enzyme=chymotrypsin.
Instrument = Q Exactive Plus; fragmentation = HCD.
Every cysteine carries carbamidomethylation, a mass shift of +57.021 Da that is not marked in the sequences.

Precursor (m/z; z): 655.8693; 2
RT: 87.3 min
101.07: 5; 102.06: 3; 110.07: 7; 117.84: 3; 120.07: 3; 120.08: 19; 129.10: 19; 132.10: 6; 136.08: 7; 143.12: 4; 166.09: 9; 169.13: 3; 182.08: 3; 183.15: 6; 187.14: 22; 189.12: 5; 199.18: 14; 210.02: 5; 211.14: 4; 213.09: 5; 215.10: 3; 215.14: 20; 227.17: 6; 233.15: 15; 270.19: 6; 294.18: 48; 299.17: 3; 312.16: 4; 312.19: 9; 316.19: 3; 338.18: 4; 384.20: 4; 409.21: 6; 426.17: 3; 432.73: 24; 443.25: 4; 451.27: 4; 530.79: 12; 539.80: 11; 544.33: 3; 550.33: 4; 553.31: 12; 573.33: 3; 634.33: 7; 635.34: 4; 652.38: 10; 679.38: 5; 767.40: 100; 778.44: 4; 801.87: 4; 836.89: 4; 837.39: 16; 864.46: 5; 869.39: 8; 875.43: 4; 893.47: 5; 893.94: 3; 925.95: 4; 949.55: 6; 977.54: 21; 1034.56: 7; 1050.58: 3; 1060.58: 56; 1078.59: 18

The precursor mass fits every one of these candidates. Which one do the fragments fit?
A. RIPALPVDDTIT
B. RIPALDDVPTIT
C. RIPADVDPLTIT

Pick C, RIPADVDPLTIT.

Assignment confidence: 0.99
Peak labels: 102.06 is y1-H2O, 120.07 is y1, 183.15 is internal IP-CO, 211.14 is internal IP, 213.09 is internal DP, 215.10 is internal DV, 215.14 is y2-H2O, 233.15 is y2, 270.19 is b2, 294.18 is internal PLT-H2O, 312.16 is internal VDP, 312.19 is internal PLT, 316.19 is y3-H2O, 384.20 is b7²⁺, 432.73 is b8²⁺, 530.79 is b10-H2O²⁺, 539.80 is b10²⁺, 544.33 is y5, 553.31 is b5, 652.38 is b6, 767.40 is b7, 864.46 is b8, 949.55 is a9, 977.54 is b9, 1060.58 is b10-H2O, 1078.59 is b10